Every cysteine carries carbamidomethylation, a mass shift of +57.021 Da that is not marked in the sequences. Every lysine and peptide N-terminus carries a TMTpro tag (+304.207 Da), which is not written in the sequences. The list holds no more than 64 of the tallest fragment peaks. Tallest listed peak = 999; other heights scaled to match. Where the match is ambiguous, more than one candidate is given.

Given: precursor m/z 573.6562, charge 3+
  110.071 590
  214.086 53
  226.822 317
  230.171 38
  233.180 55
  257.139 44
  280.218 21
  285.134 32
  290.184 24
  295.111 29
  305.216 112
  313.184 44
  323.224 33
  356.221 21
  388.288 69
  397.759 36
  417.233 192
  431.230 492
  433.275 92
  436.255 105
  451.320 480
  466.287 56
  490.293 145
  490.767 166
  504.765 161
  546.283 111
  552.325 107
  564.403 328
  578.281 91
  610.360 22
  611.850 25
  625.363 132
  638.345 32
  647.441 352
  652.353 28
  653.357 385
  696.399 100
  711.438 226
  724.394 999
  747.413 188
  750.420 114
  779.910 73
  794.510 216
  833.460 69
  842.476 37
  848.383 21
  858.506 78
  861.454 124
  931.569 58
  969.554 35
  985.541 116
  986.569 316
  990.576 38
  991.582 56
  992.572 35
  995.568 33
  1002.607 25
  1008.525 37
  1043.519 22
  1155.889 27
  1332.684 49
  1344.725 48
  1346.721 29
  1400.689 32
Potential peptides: {"QGYAHFM[Oxidation]LK": 0.99}
Modifications: oxidation on M7
Molecular formula: C67[13C]14H125N15[15N]4O19S
Matched intensity: 68%
Cleavages seen: 8 of 8
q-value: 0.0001
Protein match: Glutamine--fructose-6-phosphate aminotransferase [isomerizing] (glmS, Q6MHW0)
Neutral mass: 1717.947 Da
Residues the ladder does not order: none
Marked peaks:
  110.071 590 <immonium H>
  214.086 53 <n/a>
  226.822 317 <n/a>
  230.171 38 <n/a>
  233.180 55 <n/a>
  257.139 44 <internal HF-CO>
  280.218 21 <n/a>
  285.134 32 <internal HF>
  290.184 24 <n/a>
  295.111 29 <internal FM[Oxidation]>
  305.216 112 <cleaved tag>
  313.184 44 <n/a>
  323.224 33 <n/a>
  356.221 21 <y(3)++>
  388.288 69 <n/a>
  397.759 36 <n/a>
  417.233 192 <n/a>
  431.230 492 <b(5)++>
  433.275 92 <b(1)+>
  436.255 105 <n/a>
  451.320 480 <y(1)+>
  466.287 56 <n/a>
  490.293 145 <b(2)+>
  490.767 166 <n/a>
  504.765 161 <b(6)++>
  546.283 111 <n/a>
  552.325 107 <parent-CH4SO+++>
  564.403 328 <y(2)+>
  578.281 91 <b(7)++>
  610.360 22 <n/a>
  611.850 25 <n/a>
  625.363 132 <a(3)+>
  638.345 32 <n/a>
  647.441 352 <y(3)-CH4SO+>
  652.353 28 <n/a>
  653.357 385 <b(3)+>
  696.399 100 <a(4)+>
  711.438 226 <y(3)+>
  724.394 999 <b(4)+>
  747.413 188 <n/a>
  750.420 114 <n/a>
  779.910 73 <n/a>
  794.510 216 <y(4)-CH4SO+>
  833.460 69 <a(5)+>
  842.476 37 <n/a>
  848.383 21 <n/a>
  858.506 78 <y(4)+>
  861.454 124 <b(5)+>
  931.569 58 <y(5)-CH4SO+>
  969.554 35 <n/a>
  985.541 116 <n/a>
  986.569 316 <n/a>
  990.576 38 <n/a>
  991.582 56 <n/a>
  992.572 35 <n/a>
  995.568 33 <y(5)+>
  1002.607 25 <y(6)-CH4SO+>
  1008.525 37 <b(6)+>
  1043.519 22 <n/a>
  1155.889 27 <n/a>
  1332.684 49 <n/a>
  1344.725 48 <n/a>
  1346.721 29 <n/a>
  1400.689 32 <n/a>

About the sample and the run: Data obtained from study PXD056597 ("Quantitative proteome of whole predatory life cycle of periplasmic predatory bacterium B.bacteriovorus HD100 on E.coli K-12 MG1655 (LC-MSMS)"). Organism of origin: Bdellovibrio bacteriovorus HD100. Experimental condition: strain: HD100 and K-12 MG1655; material: cell pellet; genotype: wild type; medium: Ca/HEPES buffer. Proteolysis was carried out with trypsin. Spectra were acquired on Orbitrap Fusion Lumos.